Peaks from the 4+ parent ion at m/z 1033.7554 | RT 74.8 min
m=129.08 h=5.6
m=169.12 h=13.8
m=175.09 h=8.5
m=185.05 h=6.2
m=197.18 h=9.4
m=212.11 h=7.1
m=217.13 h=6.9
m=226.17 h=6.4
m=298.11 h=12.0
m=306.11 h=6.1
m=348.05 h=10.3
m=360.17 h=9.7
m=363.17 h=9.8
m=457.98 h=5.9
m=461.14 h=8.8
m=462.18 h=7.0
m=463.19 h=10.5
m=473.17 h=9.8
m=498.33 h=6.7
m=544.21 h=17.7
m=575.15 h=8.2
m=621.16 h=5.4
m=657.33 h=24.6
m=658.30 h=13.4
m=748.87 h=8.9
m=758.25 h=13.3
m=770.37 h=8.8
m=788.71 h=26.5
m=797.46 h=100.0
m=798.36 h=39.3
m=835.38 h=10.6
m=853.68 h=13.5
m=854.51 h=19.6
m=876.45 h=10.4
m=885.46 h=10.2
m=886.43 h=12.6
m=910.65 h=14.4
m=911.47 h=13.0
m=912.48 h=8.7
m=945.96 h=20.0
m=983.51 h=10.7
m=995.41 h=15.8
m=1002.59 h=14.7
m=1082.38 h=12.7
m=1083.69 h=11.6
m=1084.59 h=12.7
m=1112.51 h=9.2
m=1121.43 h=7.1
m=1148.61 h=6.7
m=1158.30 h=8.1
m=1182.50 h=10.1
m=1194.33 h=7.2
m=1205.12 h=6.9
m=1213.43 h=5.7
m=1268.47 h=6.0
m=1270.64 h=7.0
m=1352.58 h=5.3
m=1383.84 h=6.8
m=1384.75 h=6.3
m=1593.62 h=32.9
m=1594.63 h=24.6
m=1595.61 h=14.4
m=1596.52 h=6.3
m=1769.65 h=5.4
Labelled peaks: {"y3 +SEK": 363.17, "y9": 995.41, "y9²⁺": 498.33, "y10 +S": 1082.38, "y12 +AD": 1268.47, "y14²⁺ +NN": 748.87, "y15 +P": 1593.62, "y15²⁺": 797.46, "y17²⁺ +LL": 910.65, "y18²⁺ +A": 945.96, "y19²⁺ +L": 1002.59, "y22²⁺ +PVY": 1182.50, "b2 +TD": 217.13, "b3 +M": 348.05, "b8": 758.25, "b16²⁺": 770.37, "b18 +ET": 1769.65, "b18²⁺": 885.46, "b22²⁺": 1121.43, "b24²⁺ +AL": 1213.43, "y1-H2O": 129.08, "b5-H2O": 457.98, "b22-H2O²⁺": 1112.51, "y5 or b12-H2O²⁺": 575.15, "b20²⁺ or b10": 983.51, "y15 iso1": 1594.63}
Assignment: TDMAGPNAPKSPDEGAETPVYLALLPNNADSPHGELVSEK
Confidence: 99%
Mods: none
Chemical formula: C178H279N47O64S
Monoisotopic mass: 4130.9743 Da
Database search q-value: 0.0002
Source protein: carbonyl reductase (NADPH) (cbr1.3.L, A0A1L8HCP8)
Residues: 233-272
Stretches of unproven order: T1-D2, A4-A8, P9-A16, E17-T18, P19-Y21, A29-D30, P32-V37, S38-K40

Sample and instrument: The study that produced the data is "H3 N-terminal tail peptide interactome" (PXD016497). This one is from Xenopus laevis. For digestion, trypsin was used. The mass spectrometer used was Orbitrap Fusion, with HCD as the fragmentation method. Expect fragment mass errors of up to 0.5 m/z.